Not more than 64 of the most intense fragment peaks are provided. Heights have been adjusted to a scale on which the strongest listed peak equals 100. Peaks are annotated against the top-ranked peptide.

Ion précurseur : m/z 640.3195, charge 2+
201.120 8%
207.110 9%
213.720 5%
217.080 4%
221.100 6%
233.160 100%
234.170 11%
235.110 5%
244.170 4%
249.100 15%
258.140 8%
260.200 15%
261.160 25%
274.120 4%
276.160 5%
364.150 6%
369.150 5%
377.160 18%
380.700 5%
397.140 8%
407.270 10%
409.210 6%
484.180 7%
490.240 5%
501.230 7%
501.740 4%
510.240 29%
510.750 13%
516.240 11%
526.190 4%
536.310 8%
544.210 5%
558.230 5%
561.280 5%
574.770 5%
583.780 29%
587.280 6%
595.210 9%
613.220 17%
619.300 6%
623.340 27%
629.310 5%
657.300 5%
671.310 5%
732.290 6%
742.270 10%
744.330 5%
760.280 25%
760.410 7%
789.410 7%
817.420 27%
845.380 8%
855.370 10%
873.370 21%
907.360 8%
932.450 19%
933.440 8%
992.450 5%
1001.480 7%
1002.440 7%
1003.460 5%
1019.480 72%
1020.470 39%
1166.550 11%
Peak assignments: 260.200 = y2 +LK; 407.270 = y3 +F; 536.310 = y4 +E; 623.340 = y5 +S; 760.410 = y6 +H; 380.700 = y6(2+); 817.420 = y7 +G; 409.210 = y7(2+); 932.450 = y8 +D; 1019.480 = y9 +S; 510.240 = y9(2+); 1166.550 = y10 +F; 583.780 = y10(2+); 261.160 = b2 +LF; 657.300 = b6; 744.330 = b7 +S; 873.370 = b8 +E; 1001.480 = y9-H2O; 501.230 = y9-H2O(2+); 501.740 = y9-NH3(2+); 574.770 = y10-H2O(2+); 855.370 = b8-H2O; 1002.440 = b9-H2O; 845.380 = a8; 217.080 = int SE; 235.110 = int FS; 364.150 = int SEF
Sequences that fit:
  LFSDGHSEFLK | 99%
Modified residues: none | Chemical formula: C59H86N14O18 | Calculated mass: 1278.6245 Da | Cleavages seen: 9 of 10 | Source protein: Protein disulfide-isomerase A3 (Pdia3, P11598) | Residues: 163-173 | Protein's organism: Rattus norvegicus | Stretches of unproven order: L10-K11

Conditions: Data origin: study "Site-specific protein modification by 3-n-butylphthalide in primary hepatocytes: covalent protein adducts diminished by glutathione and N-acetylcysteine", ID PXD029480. The biological material was derived from Rattus norvegicus. Proteolysis: trypsin. MS used: Q Exactive HF-X.